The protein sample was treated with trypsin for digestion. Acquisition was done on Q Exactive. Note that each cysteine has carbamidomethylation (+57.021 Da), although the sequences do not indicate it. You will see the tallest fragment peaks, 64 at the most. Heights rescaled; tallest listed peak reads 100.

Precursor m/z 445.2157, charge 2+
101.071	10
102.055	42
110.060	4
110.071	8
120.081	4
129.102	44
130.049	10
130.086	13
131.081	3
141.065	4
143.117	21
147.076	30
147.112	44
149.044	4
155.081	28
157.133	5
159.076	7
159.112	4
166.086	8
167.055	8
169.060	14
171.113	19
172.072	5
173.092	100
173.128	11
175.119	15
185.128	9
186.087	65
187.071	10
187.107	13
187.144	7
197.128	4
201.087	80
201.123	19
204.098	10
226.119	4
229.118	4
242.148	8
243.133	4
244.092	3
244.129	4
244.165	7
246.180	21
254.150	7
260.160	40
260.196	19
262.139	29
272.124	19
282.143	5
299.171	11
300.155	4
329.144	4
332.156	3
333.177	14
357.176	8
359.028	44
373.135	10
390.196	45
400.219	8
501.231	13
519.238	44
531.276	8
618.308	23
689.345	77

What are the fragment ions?
147.11 → y1
262.14 → y2
333.18 → y3
390.20 → y4
519.24 → y5
618.31 → y6
689.35 → y7
201.09 → b2
272.12 → b3
129.10 → y1-H2O
130.09 → y1-NH3
501.23 → y5-H2O
173.09 → a2
244.13 → a3
143.12 → internal-AV-CO
159.08 → internal-EG-CO
169.06 → internal-EG-H2O
171.11 → internal-AV
187.07 → internal-EG
201.12 → internal-VE-CO
229.12 → internal-VE
244.09 → internal-GAD
282.14 → internal-EAV-H2O
300.16 → internal-EAV
357.18 → internal-AVEG
373.14 → internal-EGAD
102.06 → imm(E)

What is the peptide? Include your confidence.
AEAVEGADK
Confidence in the match: confident, 99%
Competing matches: none

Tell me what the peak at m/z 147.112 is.
m/z 147.112 represents y1, namely the last residue (K), charge 1+.

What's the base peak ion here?
The peak at m/z 173.092 comes from a2, that is, the first 2 residues (AE), charge 1+, minus CO.